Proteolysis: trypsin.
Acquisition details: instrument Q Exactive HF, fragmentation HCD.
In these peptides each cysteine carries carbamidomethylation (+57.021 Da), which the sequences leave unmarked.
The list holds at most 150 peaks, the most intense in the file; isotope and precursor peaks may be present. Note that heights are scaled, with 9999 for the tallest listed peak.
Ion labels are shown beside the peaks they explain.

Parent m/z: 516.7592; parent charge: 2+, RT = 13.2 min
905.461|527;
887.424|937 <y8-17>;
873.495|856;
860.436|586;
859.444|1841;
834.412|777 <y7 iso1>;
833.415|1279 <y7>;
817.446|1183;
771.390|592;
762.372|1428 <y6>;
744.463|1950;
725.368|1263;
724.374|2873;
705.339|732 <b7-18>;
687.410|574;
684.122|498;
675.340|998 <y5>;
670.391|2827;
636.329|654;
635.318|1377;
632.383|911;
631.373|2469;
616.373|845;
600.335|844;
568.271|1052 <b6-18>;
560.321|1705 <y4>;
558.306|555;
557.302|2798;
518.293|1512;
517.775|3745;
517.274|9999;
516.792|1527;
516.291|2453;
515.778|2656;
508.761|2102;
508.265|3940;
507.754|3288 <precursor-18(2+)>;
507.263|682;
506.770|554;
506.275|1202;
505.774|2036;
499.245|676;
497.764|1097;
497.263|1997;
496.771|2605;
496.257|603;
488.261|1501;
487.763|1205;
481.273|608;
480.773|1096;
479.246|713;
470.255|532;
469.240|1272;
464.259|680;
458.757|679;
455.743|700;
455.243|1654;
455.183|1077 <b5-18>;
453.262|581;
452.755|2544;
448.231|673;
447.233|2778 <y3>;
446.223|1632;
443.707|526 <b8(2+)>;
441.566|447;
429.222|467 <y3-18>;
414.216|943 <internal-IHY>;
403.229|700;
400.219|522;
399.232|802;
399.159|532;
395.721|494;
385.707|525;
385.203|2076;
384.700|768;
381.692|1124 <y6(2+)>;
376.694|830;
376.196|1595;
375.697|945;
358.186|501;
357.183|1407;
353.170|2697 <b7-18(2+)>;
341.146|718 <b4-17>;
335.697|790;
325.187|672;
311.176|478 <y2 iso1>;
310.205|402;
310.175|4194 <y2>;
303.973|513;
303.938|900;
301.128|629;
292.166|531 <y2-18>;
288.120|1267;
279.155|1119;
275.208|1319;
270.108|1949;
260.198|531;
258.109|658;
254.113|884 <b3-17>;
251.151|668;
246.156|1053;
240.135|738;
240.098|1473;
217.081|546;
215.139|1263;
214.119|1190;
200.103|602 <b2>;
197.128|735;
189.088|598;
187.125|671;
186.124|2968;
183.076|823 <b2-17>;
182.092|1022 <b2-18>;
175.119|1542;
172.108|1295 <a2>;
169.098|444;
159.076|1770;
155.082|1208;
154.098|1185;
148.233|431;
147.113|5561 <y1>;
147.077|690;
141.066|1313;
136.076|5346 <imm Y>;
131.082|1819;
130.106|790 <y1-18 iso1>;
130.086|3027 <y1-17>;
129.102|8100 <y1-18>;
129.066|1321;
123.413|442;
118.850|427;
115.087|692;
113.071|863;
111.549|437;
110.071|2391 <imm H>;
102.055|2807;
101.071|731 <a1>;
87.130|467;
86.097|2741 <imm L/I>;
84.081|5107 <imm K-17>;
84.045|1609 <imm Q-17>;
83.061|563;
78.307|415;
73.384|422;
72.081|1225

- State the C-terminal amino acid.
  That is lysine (K).

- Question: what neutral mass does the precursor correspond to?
  Multiplying (m/z − 1.00728) by 2 gives a neutral mass of 1031.504 Da.

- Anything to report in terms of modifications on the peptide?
  Negative.

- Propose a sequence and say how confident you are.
  QAASDIHYK 99%